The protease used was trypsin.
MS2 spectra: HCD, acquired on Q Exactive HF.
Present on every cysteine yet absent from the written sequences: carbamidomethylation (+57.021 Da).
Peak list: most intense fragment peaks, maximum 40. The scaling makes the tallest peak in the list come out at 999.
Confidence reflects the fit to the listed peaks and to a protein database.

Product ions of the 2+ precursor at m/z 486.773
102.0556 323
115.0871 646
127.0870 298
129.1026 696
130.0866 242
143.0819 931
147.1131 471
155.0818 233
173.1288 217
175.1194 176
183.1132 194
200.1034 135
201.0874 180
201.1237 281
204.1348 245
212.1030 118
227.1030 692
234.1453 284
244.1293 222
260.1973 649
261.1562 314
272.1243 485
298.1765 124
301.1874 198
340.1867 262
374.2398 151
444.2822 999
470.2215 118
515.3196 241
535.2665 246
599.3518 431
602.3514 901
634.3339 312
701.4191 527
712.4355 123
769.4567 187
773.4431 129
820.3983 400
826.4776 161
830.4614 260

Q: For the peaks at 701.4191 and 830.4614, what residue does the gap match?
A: The spacing of 129.0423 matches glutamate (E), whose residue mass is 129.0426.

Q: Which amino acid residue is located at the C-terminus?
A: Lysine (K).

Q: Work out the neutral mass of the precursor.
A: It is 971.531 Da, since (m/z − 1.00728) × 2 gives that value.

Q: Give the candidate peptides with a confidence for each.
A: AAEVSAPLSK [99%]

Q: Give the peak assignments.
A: [(444.2822, "y4"), (143.0819, "b2"), (602.3514, "y6"), (129.1026, "y1-18"), (115.0871, "a2"), (701.4191, "y7"), (272.1243, "b3"), (147.1131, "y1"), (102.0556, "imm(E)"), (234.1453, "y2"), (201.1237, "LS internal"), (830.4614, "y8"), (130.0866, "y1-17"), (515.3196, "y5"), (244.1293, "a3"), (173.1288, "LS-28 internal"), (183.1132, "LS-18 internal"), (201.0874, "AE internal"), (298.1765, "PLS internal")]

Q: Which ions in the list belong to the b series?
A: b2 and b3.